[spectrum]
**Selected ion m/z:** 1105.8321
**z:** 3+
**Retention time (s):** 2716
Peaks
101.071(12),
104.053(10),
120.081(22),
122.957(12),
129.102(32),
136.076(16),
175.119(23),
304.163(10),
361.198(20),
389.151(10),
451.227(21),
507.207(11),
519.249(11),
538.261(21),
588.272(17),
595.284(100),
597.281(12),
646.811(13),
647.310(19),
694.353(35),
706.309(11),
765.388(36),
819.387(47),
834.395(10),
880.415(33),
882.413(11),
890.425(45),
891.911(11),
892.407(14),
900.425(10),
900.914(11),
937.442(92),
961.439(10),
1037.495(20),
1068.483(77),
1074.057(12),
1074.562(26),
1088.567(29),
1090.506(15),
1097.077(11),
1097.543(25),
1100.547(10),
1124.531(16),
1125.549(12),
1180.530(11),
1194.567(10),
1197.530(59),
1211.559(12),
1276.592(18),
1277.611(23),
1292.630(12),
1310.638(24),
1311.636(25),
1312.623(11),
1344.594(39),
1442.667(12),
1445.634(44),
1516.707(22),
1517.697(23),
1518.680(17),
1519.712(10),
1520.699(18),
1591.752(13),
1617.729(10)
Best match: KNMM(ox)NAIAFSSVMEQTATFEMGDAVGSFER
Estimated confidence: 0.50
Other possibilities: KNM(ox)MNAIAFSSVMEQTATFEMGDAVGSFER (confidence 0.45)
The doubt is over which residue is modified.
Protein: Methyl-coenzyme M reductase subunit beta (mcrB, Q6LWZ9); Location: 206-235
Annotated peaks, assuming the first:
imm(Q): 101.071
imm(M): 104.053
imm(F): 120.081
y1: 175.119
y2: 304.163
internal-MEQ: 389.151
y3: 451.227
b9++: 519.249
y4: 538.261
y5: 595.284
b11-H2O++: 597.281
b12-H2O++: 646.811
b12-NH3++: 647.310
y6: 694.353
b6: 706.309
y7: 765.388
b7: 819.387
y8: 880.415
b8: 890.425
b16-NH3++: 891.911
b16-NH3++ isotope: 892.407
b16++: 900.425
y9: 937.442
b9: 1037.495
y10: 1068.483
b10: 1124.531
y11: 1197.530
b11: 1211.559
b12-H2O: 1292.630
b12: 1310.638
b12 isotope: 1311.636
y12: 1344.594
y13: 1445.634
y15: 1617.729

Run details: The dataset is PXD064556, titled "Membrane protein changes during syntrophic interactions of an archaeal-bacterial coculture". The study covers Nitratidesulfovibrio vulgaris str. Hildenborough and Methanococcus maripaludis S2. Conditions of this sample: treatment: monoculture; material: whole cells; medium: CCMA medium, anaerobic, 37 °C; time: stationary phase. Enzyme: trypsin. How were the spectra acquired? On Orbitrap Exploris 480, using HCD.